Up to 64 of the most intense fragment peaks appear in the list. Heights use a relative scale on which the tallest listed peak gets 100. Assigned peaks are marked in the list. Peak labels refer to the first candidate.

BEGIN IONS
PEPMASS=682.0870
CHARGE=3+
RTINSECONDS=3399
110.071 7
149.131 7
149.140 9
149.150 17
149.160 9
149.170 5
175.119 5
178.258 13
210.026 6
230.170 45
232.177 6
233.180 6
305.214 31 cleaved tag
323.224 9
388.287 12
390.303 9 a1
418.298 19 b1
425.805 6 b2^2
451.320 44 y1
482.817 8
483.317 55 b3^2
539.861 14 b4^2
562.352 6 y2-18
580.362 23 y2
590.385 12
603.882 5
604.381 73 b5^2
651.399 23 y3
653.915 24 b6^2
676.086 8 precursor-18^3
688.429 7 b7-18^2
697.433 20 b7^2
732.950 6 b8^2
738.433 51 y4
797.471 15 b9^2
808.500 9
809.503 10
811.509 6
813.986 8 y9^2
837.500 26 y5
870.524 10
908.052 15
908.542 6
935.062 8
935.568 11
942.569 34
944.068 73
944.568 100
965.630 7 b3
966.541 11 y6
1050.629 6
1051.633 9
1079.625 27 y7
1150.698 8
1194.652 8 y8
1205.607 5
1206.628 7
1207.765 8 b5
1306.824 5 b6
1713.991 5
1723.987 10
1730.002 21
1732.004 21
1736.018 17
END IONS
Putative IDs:
- (tmtpro)-LK(tmtpro)DLEVSAEK(tmtpro) (very high)
Modifications: a TMTpro tag on the N-terminus, a TMTpro tag on K2 and a TMTpro tag on K10 | Formula: C73[13C]21H161N15[15N]6O27 | Mass error: -0.3 ppm | Intensity explained: 48% | Backbone bonds with an ion: 9 of 9 | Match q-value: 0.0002 | From protein: BAG family molecular chaperone regulator 1 (Bag1, Q60739) | Location: 243-252 | Taxon: Mus musculus | Residues whose order the peaks leave open: none

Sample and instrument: The sample under study is from Mus musculus. Proteins were cut into peptides with trypsin. Tandem mass spectra were obtained on Orbitrap Fusion Lumos by means of HCD fragmentation.